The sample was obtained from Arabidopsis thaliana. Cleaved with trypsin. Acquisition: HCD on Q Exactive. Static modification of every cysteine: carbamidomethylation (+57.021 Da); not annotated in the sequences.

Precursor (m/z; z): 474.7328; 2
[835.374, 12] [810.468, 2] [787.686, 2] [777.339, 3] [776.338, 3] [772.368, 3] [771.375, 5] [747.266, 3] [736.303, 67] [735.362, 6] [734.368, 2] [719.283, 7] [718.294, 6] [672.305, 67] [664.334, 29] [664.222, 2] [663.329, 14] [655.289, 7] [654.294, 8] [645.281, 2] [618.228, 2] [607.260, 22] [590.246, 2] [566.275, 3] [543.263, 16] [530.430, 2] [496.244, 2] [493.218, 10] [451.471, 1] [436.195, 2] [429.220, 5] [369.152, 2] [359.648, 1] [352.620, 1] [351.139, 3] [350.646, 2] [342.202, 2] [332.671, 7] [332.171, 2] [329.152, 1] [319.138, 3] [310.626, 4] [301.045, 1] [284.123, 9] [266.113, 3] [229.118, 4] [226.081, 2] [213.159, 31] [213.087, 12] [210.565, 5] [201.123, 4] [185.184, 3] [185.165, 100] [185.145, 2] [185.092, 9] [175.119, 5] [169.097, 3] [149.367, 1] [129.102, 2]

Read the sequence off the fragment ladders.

With a charge of 2+, the precursor at m/z 474.7328 amounts to 947.451 Da as a neutral molecule.

Beginning at water plus a proton (19.018), read the y ions from the C-terminus:
y1 175.119: +156.101 = R
y3 436.195: +261.076 = possibly C(+57.02) + T, or M(+15.99) + N
y4 493.218: +57.023 = G
y5 607.260: +114.042 = N
y6 736.303: +129.043 = E
y7 835.374: +99.071 = V
Beyond the last y ion, up to the whole peptide (MH+): 113.08 = L/I

b ladder (N-terminus first), start = proton (1.007):
b2 213.159: +212.152 = possibly L/I + V
b3 342.202: +129.043 = E

From these steps alone: LVENG{261.076}R. Leu and Ile weigh the same, so both are written L.

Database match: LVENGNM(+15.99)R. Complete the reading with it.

NM(+15.99) accounts for the 261.076 gap (calc. 261.078).
Its calculated mass is 947.449 Da, and the precursor gives 947.451.

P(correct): 99%
Ions assigned:
185.17	a2
672.31	y6-CH4SO
736.30	y6
213.16	b2
607.26	y5
543.26	y5-CH4SO
835.37	y7
493.22	y4
719.28	y6-NH3
718.29	y6-H2O
175.12	y1
429.22	y4-CH4SO
771.38	y7-CH4SO
229.12	VE internal
201.12	VE-CO internal
342.20	b3
496.24	b5-NH3
436.20	y3
359.65	y6-H2O^2+